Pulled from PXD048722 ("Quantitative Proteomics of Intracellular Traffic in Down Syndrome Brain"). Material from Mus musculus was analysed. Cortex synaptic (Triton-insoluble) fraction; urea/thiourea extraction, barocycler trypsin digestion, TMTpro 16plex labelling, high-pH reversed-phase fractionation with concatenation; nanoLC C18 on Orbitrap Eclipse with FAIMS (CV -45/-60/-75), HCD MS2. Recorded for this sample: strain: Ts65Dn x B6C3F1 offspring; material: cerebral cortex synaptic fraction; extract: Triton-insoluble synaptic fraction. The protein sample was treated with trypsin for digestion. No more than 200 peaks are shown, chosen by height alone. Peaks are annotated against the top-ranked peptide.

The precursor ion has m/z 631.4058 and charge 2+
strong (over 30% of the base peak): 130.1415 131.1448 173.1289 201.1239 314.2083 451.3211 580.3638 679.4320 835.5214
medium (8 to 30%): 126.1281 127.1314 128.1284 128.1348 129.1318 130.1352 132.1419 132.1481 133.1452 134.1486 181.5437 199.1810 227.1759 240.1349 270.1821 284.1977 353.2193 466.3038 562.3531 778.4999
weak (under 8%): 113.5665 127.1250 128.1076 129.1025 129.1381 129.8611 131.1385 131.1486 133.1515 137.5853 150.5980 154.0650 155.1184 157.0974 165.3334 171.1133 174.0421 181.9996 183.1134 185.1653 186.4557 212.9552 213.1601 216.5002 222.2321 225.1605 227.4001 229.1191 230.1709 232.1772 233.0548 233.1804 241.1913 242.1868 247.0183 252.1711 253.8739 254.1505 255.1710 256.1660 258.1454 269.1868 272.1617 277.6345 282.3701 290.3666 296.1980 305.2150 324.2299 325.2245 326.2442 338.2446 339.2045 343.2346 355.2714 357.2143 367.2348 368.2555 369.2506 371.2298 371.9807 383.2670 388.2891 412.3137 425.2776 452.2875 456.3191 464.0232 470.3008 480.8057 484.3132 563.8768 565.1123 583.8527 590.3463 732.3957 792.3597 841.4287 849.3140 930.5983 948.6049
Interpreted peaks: 451.32 y(1) +K[TMTpro]; 580.36 y(2) +E; 679.43 y(3) +V; 778.50 y(4) +V; 835.52 y(5) +G; 948.60 y(6) +L; 201.12 b(2) +TV; 314.21 b(3) +L; 484.31 b(5) +LG; 562.35 y(2)-H2O; 930.60 y(6)-H2O; 183.11 b(2)-H2O; 296.20 b(3)-H2O; 466.30 b(5)-H2O; 173.13 a(2); 456.32 a(5); 129.10 internal GV-CO; 157.10 internal GV; 171.11 internal LG; 185.17 internal VL-CO; 199.18 internal LL-CO; 213.16 internal VL; 227.18 internal LL; 229.12 internal VE; 256.17 internal GVV; 270.18 internal LGV; 284.20 internal LLG; 326.24 internal VLL; 369.25 internal LGVV; 383.27 internal VLLG; 305.22 intact tag; 126.13 reporter; 127.13 reporter; 127.13 reporter; 128.13 reporter; 128.13 reporter; 129.13 reporter; 129.14 reporter; 130.14 reporter; 130.14 reporter; 131.14 reporter; 131.14 reporter; 131.15 reporter; 132.14 reporter; 132.15 reporter; 133.15 reporter; 133.15 reporter; 134.15 reporter
Match: TVLLGVVEK[TMTpro]
Probability: 99%
Mods: a TMTpro tag on K9
Explained intensity: 81%
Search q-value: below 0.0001
Observed mass: 1260.797 Da